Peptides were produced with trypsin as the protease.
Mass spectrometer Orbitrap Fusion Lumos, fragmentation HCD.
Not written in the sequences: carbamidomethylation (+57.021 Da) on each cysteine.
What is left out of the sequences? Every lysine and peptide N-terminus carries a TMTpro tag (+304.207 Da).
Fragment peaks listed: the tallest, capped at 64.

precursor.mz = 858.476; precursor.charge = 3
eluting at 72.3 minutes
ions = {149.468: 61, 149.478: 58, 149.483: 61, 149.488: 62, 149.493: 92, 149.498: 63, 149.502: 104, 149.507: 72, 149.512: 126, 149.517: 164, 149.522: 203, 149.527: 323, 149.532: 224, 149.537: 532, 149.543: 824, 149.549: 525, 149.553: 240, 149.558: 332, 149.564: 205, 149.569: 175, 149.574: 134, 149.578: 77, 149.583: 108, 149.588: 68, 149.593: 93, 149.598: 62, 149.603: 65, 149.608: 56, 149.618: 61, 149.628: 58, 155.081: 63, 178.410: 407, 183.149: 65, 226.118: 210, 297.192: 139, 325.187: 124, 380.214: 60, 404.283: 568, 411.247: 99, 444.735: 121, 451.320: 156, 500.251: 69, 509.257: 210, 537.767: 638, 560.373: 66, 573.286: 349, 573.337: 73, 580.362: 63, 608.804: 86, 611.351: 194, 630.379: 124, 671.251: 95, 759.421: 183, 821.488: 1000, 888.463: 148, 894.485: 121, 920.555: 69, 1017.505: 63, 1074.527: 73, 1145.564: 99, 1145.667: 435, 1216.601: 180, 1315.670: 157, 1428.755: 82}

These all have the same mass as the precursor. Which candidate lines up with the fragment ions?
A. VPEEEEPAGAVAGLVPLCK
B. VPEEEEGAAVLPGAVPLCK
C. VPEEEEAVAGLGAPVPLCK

The answer is B, VPEEEEGAAVLPGAVPLCK. The b and y ion matches total 10 for A, 17 for B and 14 for C.

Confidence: 0.99
Labelled peaks: y1 at 451.320, y2 at 611.351, y4 at 821.488, y4²⁺ at 411.247, y5 at 920.555, y8 at 1145.667, y8²⁺ at 573.337, b1 at 404.283, b3 at 630.379, b4 at 759.421, b5 at 888.463, b6 at 1017.505, b7 at 1074.527, b8 at 1145.564, b9 at 1216.601, b10 at 1315.670, b11 at 1428.755, internal PGA at 226.118, internal PGAV at 325.187, internal PEEEEG at 671.251